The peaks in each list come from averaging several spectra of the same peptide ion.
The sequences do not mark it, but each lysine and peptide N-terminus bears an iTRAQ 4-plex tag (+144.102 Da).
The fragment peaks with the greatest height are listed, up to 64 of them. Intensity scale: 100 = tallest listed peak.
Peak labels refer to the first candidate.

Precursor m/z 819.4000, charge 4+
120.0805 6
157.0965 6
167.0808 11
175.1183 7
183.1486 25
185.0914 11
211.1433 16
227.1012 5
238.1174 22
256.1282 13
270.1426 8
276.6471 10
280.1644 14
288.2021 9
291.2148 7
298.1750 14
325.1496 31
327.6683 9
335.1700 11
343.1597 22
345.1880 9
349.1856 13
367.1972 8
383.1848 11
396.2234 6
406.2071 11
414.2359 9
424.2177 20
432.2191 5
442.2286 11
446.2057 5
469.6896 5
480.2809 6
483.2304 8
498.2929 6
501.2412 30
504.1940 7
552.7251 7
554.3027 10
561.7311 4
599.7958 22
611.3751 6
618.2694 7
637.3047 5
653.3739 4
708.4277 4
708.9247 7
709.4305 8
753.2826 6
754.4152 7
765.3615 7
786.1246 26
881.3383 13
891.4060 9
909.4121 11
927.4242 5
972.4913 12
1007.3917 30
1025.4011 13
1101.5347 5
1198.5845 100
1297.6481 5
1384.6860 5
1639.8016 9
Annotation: y1 +R at 175.1183; y2 +L at 288.2021; y4 +HE at 554.3027; y5 +V at 653.3739; y6 +T at 754.4152; y8 +SM at 972.4913; y9 +E at 1101.5347; y10 +P at 1198.5845; y10²⁺ at 599.7958; y11 +V at 1297.6481; y12 +S at 1384.6860; y15 +PSA at 1639.8016; b2 +EA at 345.1880; b3 +S at 432.2191; b9 at 1025.4011; b4-H3PO4 at 501.2412; b9-H3PO4 at 927.4242; b9-H2O at 1007.3917; int PSA-H2O at 238.1174; int PSA at 256.1282; int SPL-H2O at 280.1644; int SPL at 298.1750; int PSAS at 343.1597; int PSASV at 442.2286; int PLSSL at 498.2929; int PLSSLL at 611.3751
Possible sequences:
1. EASS[Phospho]PGQGSPLSSLLPSASVPESMTVHELR	good, 95%
Bond coverage: 14 of 29 | Protein: Sorting nexin-29 (Snx29, Q9D3S3) | Protein's organism: Mus musculus

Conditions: Sample species: Mus musculus. How were the ions fragmented? By HCD.